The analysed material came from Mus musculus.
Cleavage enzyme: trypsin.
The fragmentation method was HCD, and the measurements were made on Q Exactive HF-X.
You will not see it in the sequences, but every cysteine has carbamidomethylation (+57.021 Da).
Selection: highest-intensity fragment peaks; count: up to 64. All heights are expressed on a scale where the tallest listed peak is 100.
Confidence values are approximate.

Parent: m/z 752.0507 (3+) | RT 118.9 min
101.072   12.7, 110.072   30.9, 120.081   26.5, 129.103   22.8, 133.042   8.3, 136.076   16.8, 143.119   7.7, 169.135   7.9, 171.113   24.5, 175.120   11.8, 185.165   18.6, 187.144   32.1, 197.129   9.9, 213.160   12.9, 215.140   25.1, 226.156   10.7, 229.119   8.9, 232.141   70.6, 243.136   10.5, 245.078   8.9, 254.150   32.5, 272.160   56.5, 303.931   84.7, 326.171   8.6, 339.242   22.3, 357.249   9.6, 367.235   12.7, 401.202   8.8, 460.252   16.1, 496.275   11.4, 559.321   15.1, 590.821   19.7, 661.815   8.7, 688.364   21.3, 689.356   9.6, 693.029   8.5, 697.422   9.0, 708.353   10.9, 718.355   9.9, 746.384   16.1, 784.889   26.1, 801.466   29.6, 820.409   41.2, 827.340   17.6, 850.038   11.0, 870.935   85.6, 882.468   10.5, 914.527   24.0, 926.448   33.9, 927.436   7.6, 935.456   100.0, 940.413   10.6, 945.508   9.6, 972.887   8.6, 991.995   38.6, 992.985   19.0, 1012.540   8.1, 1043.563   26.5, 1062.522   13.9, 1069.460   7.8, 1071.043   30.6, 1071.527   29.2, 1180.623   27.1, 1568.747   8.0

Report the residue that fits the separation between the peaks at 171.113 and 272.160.
The match is threonine (T): gap 101.047, residue mass 101.048.

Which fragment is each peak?
y1 = 175.120; y2 = 232.141; y4 = 460.252; y5 = 559.321; y6 = 688.364; y8 = 914.527; y9 = 1043.563; y10 = 1180.623; y10++ = 590.821; y13++ = 784.889; y14++ = 820.409; y15++ = 870.935; y16++ = 935.456; y17++ = 991.995; y19++ = 1071.043; b2 = 171.113; b3 = 272.160; y16-H2O++ = 926.448; y19-NH3++ = 1062.522; b3-H2O = 254.150; b4-H2O = 367.235; b5-H2O = 496.275; b12-H2O++ = 661.815; b13-H2O++ = 718.355; a2 = 143.119; p-NH3+++ = 746.384; internal VL-CO = 185.165; internal TL-CO = 187.144; internal TL-H2O = 197.129; internal VL = 213.160; internal TL = 215.140; internal EV = 229.119; internal LE = 243.136; internal GTLE = 401.202; imm H = 110.072; imm C(cam) = 133.042

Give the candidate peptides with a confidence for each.
1. LGTLETACEVHEILEVLDGR | 0.99